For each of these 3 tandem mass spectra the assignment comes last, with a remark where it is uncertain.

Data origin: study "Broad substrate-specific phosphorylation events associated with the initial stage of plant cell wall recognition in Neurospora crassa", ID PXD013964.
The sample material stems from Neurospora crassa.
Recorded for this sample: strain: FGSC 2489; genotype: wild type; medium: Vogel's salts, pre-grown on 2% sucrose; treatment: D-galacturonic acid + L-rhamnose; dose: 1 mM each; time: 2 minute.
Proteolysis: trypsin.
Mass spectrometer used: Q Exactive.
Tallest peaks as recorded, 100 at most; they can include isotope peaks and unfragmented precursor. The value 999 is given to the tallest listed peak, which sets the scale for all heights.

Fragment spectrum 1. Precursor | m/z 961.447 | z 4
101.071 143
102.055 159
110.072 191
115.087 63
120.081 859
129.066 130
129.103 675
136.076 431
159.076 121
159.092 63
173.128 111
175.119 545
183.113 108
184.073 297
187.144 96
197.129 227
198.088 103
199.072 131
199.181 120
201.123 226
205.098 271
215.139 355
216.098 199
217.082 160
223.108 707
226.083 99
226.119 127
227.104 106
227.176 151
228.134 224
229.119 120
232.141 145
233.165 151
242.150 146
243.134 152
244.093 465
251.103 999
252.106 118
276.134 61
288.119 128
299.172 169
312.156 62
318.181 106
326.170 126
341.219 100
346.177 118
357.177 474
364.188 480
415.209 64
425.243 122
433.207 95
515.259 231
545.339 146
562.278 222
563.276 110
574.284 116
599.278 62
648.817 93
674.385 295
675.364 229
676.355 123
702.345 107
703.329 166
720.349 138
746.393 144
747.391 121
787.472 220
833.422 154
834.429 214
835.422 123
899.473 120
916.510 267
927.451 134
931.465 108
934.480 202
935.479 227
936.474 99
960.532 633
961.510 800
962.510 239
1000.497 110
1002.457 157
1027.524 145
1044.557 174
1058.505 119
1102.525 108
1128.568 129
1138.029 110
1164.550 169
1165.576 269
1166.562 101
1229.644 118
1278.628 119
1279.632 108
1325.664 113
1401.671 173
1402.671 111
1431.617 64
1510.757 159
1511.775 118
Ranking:
1. SYLLNEIFGASEDESAFDHTVDGDNAQEIEELKR as its M+1 isotope (0.85)
2. anything else (0.15)
Peaks accounted for:
175.119  y1
545.339  y4
674.385  y5
787.472  y6
916.510  y7
1044.557  y8
1229.644  y10
1401.671  y12
927.451  y16^2
1058.505  y18^2
1431.617  y26^2
251.103  b2
364.188  b3
720.349  b6
899.473  y7-NH3
1027.524  y8-NH3
346.177  b3-H2O
574.284  b5-NH3
702.345  b6-H2O
703.329  b6-NH3
223.108  a2
198.088  int(GAS-H2O)
216.098  int(GAS)
276.134  int(FGA)
288.119  int(ASE)
318.181  int(IFG)
341.219  int(LLN)
357.177  int(LNE)
101.071  imm. Q
102.055  imm. E
110.072  imm. H
120.081  imm. F
136.076  imm. Y
252.106  b2 iso1
1402.671  y12 iso1

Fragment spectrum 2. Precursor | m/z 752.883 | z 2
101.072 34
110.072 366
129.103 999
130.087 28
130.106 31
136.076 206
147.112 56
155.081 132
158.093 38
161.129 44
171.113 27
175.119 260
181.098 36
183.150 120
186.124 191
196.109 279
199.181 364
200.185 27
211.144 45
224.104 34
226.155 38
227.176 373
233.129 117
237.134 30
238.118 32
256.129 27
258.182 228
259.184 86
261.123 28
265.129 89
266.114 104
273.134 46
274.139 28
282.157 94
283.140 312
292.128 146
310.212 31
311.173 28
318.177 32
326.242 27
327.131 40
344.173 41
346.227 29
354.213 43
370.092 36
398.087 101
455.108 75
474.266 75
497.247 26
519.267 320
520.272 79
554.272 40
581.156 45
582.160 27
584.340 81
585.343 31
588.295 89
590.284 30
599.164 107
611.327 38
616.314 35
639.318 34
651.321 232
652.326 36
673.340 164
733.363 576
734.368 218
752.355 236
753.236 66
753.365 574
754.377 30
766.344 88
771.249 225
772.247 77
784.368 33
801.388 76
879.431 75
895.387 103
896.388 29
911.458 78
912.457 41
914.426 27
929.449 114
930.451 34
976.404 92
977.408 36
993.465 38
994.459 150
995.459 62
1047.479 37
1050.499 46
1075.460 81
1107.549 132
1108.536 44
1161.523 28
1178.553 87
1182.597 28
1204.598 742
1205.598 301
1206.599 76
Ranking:
1. NGKPIVEDYQGQR as its M+1 isotope (0.99)
Peaks accounted for:
175.119  y1
651.321  y5
766.344  y6
895.387  y7
994.459  y8
1107.549  y9
554.272  y9^2
1204.598  y10
158.093  y1-NH3
282.157  b3-H2O
283.140  b3-NH3
310.212  int(PIV)
101.072  imm. Q
136.076  imm. Y
652.326  y5 iso1
896.388  y7 iso1
995.459  y8 iso1
1205.598  y10 iso1
1206.599  y10 iso2

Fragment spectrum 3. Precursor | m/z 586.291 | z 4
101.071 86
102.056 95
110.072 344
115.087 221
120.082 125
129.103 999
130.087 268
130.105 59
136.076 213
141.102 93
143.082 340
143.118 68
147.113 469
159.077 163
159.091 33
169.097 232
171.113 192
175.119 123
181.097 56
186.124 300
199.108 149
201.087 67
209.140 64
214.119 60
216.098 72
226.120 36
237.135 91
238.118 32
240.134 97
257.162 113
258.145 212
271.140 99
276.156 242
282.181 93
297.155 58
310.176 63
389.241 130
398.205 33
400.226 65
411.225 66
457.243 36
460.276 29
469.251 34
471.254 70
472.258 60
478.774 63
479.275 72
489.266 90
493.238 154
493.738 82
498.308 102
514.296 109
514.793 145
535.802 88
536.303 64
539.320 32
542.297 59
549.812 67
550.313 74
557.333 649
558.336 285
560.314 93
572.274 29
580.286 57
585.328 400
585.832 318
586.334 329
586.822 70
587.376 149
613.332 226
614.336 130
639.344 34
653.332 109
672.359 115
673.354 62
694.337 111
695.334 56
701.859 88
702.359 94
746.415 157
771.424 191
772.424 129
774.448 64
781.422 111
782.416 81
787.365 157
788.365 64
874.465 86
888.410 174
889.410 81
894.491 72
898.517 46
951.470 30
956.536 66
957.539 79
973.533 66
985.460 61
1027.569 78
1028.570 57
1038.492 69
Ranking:
1. QSFSSVSSQPPAVSSAVHGHSTR as its M+2 isotope (0.50)
2. anything else (0.50)
Peaks accounted for:
175.119  y1
694.337  y6
951.470  y9
1038.492  y10
653.332  y13^2
701.859  y14^2
216.098  b2
101.071  a1
110.072  imm. H
120.082  imm. F
695.334  y6 iso1
702.359  y14^2 iso1